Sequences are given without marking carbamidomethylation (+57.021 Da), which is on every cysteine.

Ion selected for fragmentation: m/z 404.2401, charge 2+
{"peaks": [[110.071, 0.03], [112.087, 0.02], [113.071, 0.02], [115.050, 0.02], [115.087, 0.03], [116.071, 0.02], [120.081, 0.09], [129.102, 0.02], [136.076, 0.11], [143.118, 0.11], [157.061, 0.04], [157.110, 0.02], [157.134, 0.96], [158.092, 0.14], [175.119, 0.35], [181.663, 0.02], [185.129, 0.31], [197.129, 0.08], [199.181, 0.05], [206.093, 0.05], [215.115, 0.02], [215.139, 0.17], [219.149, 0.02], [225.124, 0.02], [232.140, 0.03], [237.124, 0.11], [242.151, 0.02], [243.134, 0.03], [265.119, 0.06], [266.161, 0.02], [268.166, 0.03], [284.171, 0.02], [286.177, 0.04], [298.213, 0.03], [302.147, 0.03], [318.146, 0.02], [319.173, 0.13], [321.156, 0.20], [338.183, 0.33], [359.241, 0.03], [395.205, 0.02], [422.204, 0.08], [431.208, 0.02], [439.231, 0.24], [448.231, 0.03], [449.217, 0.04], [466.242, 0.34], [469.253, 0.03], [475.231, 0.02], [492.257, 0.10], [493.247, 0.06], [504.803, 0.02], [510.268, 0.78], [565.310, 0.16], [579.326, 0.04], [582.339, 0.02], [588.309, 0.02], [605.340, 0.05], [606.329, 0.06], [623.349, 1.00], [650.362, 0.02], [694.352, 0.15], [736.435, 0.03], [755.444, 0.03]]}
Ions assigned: 175.119 = y_1 +R, 338.183 = y_2 +Y, 439.231 = y_3 +T, 510.268 = y_4 +A, 623.349 = y_5 +L, 736.435 = y_6 +L, 185.129 = b_2 +AL, 298.213 = b_3 +L, 157.110 = y_1-H2O, 158.092 = y_1-NH3, 321.156 = y_2-NH3, 422.204 = y_3-NH3, 492.257 = y_4-H2O, 605.340 = y_5-H2O, 606.329 = y_5-NH3, 157.134 = a_2, 237.124 = internal-TY-CO, 265.119 = internal-TY, 268.166 = internal-LAT-H2O, 286.177 = internal-LAT, 112.087 = imm R-NH3, 136.076 = imm Y
Potential peptides:
1. ALLATYR | very strong
Formula: C37H62N10O10; Monoisotopic mass: 806.4650 Da; Explained intensity: 70%; Precursor neutral mass: 806.466 Da; Stretches of unproven order: none

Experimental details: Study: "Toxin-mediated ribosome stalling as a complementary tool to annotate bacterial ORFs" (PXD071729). The biological source of the sample is Mycobacterium tuberculosis H37Rv. The digesting enzyme was trypsin. Source instrument: Orbitrap Eclipse.